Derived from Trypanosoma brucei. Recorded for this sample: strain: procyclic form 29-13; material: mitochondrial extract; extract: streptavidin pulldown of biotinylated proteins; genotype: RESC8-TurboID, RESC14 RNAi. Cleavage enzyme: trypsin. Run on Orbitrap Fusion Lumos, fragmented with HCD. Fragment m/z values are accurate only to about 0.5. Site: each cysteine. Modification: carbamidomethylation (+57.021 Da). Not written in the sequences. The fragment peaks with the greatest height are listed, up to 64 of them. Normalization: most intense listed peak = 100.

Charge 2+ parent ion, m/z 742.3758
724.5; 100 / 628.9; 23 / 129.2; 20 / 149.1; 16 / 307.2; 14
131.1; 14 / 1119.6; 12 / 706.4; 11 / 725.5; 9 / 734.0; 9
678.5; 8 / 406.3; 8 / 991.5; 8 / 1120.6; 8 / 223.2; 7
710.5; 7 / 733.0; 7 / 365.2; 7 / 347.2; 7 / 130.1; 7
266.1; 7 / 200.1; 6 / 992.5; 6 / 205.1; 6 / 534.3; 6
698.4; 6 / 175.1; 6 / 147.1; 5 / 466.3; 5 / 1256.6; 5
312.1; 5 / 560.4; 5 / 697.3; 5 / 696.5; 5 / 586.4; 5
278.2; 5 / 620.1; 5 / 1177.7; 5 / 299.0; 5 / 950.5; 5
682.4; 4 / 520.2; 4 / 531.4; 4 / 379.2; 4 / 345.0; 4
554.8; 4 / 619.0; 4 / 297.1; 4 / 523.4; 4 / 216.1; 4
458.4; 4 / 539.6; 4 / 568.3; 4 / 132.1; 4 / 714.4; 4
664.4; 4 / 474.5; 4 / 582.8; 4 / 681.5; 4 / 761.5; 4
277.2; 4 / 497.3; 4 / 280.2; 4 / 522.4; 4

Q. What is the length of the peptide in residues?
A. The peptide has 12 residues.

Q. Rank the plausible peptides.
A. NLHKDDNLQVCK
Chance of being right: 99%
Could also be: none close

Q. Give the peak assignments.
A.
ion	m/z
y1-H2O	129.2
y1	147.1
a2	200.1
y2	307.2
b3-H2O	347.2
b3	365.2
y3	406.3
y4	534.3
y9^2+	560.4
y10^2+	628.9
b6-NH3	706.4
y6	761.5
b8	950.5
y8	991.5
y8 isotope	992.5
y9	1119.6
y9 isotope	1120.6
b10	1177.7
y10	1256.6

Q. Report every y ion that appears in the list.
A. y1, y2, y3, y4, y6, y8, y9 and y10.

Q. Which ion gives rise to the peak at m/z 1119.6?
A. m/z 1119.6 is labelled y9, which refers to the last 9 residues (KDDNLQVCK), charge 1+.

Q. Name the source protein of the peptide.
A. Dynein heavy chain, putative (Tb11.01.0390, Q384K3), residues 3132 to 3143.